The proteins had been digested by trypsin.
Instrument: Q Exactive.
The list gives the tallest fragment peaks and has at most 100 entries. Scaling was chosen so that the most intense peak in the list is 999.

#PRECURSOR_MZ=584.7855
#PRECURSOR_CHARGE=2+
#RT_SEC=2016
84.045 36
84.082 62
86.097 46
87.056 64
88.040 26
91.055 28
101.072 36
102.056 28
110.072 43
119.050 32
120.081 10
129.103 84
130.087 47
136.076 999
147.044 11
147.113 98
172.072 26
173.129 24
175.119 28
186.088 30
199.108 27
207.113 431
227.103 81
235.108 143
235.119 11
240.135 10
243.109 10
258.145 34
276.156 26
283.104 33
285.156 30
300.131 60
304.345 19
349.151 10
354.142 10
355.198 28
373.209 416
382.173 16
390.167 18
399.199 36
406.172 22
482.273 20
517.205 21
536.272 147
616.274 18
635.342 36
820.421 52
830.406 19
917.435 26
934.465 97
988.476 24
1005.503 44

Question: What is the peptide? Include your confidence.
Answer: YANGQVYPEK - 99%

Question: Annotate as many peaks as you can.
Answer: imm E-H2O 84.045; imm K-NH3 84.082; imm N 87.056; imm Q 101.072; imm E 102.056; y1-H2O+ 129.103; y1-NH3+ 130.087; imm Y 136.076; y1+ 147.113; NG internal 172.072; AN internal 186.088; PE-CO internal 199.108; a2+ 207.113; PE internal 227.103; b2+ 235.108; ANG internal 243.109; y2-H2O+ 258.145; y2+ 276.156; GQV internal 285.156; NGQ internal 300.131; b3+ 349.151; y3-H2O+ 355.198; y3+ 373.209; YPE internal 390.167; NGQV internal 399.199; b4+ 406.172; b5-NH3+ 517.205; y4+ 536.272; b6-NH3+ 616.274; y5+ 635.342; y7+ 820.421; y8-NH3+ 917.435; y8+ 934.465; y9-NH3+ 988.476; y9+ 1005.503

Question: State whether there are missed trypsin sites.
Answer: None present.

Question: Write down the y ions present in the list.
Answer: y1, y2, y3, y4, y5, y7, y8 and y9.

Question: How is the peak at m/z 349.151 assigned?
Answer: The ion b3+ gives the peak at m/z 349.151; it corresponds to the first 3 residues (YAN), charge 1+.